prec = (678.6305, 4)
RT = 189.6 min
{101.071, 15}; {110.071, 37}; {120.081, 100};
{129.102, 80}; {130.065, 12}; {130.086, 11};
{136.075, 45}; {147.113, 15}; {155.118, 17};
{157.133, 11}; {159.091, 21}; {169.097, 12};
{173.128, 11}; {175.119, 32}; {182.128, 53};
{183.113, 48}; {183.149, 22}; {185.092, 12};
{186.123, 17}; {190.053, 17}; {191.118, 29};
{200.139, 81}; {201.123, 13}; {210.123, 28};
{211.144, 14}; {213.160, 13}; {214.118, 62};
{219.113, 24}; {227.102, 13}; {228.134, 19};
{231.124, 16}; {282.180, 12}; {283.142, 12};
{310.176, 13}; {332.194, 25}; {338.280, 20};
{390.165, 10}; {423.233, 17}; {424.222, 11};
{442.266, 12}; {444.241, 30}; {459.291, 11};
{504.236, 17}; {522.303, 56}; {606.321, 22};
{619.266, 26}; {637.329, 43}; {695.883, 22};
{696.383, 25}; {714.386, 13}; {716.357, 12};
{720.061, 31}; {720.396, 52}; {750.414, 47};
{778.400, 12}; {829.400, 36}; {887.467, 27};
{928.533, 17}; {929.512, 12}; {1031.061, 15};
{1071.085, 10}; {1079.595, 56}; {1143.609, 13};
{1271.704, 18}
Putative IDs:
1. QVVNIPSFIVRLDSQKHIDFSLR (0.90)
PTMs: none; Molecular formula: C123H199N35O34; Precursor error: +0.4 ppm; Bonds covered: 9 of 22; Protein: Small ribosomal subunit protein uS4 (RPS9, P46781); Organism: Homo sapiens; Precursor neutral mass: 2710.493 Da
What each peak is:
{101.071, 15} a1; {110.071, 37} imm. H; {120.081, 100} imm. F;
{129.102, 80} unknown; {130.065, 12} unknown; {130.086, 11} unknown;
{136.075, 45} unknown; {147.113, 15} unknown; {155.118, 17} unknown;
{157.133, 11} unknown; {159.091, 21} unknown; {169.097, 12} unknown;
{173.128, 11} internal SL-CO; {175.119, 32} y1; {182.128, 53} unknown;
{183.113, 48} internal SL-H2O; {183.149, 22} internal IP-CO; {185.092, 12} internal PS;
{186.123, 17} internal VN-CO; {190.053, 17} unknown; {191.118, 29} unknown;
{200.139, 81} a2; {201.123, 13} internal SL; {210.123, 28} b2-H2O;
{211.144, 14} internal IP; {213.160, 13} internal IV; {214.118, 62} internal VN;
{219.113, 24} unknown; {227.102, 13} unknown; {228.134, 19} b2;
{231.124, 16} unknown; {282.180, 12} unknown; {283.142, 12} unknown;
{310.176, 13} b3-NH3; {332.194, 25} unknown; {338.280, 20} unknown;
{390.165, 10} unknown; {423.233, 17} b4-H2O; {424.222, 11} b4-NH3;
{442.266, 12} unknown; {444.241, 30} y7++; {459.291, 11} unknown;
{504.236, 17} unknown; {522.303, 56} y4; {606.321, 22} unknown;
{619.266, 26} unknown; {637.329, 43} y5; {695.883, 22} unknown;
{696.383, 25} unknown; {714.386, 13} unknown; {716.357, 12} unknown;
{720.061, 31} y18+++; {720.396, 52} b7-H2O; {750.414, 47} y6;
{778.400, 12} unknown; {829.400, 36} unknown; {887.467, 27} y7;
{928.533, 17} unknown; {929.512, 12} unknown; {1031.061, 15} y17++;
{1071.085, 10} y18-NH3++; {1079.595, 56} y18++; {1143.609, 13} y9;
{1271.704, 18} unknown

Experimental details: The specimen is from Homo sapiens. Sample conditions: material: fibroblast cells; treatment: interleukin 1-beta; extract: nuclear protein fraction; method: data-dependent LC-MS/MS, Q Exactive, label-free. Digestion enzyme: trypsin. Fragment ions were generated by HCD.